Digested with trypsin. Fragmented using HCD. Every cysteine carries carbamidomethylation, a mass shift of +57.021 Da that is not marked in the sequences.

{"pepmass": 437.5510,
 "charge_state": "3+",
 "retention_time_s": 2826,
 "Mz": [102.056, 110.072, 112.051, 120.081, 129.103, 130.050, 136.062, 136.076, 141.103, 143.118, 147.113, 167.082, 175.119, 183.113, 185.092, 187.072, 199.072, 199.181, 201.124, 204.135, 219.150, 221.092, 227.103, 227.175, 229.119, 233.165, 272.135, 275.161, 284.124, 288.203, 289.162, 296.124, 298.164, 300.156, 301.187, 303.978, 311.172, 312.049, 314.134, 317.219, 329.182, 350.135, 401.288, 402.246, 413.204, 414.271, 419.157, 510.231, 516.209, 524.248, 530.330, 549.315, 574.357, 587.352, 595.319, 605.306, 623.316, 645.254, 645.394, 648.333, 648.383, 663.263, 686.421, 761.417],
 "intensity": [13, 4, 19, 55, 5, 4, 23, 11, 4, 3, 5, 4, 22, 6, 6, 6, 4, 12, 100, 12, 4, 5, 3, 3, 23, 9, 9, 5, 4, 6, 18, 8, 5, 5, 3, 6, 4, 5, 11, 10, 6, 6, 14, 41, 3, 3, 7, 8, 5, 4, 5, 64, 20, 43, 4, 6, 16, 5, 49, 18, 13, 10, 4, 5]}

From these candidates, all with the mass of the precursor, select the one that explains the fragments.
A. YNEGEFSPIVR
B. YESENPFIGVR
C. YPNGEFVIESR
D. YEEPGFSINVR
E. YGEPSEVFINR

Best fit: E
For the b and y ions, the match counts are 1 for A, 1 for B, 1 for C, 1 for D and 9 for E.

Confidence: 99%
Fragment assignments:
- y4, 549.32
- immonium F, 120.08
- y3, 402.25
- y1, 175.12
- y2, 289.16
- y5, 648.38
- immonium E, 102.06
- immonium Y, 136.08
- int EPS, 314.13
- b6, 663.26
- y2-NH3, 272.14
- int EPS-H2O, 296.12
- b3, 350.14
- b2, 221.09
- b6-H2O, 645.25
- b5-H2O, 516.21
- y4^2, 275.16
- int GEP, 284.12
- int PSEV, 413.20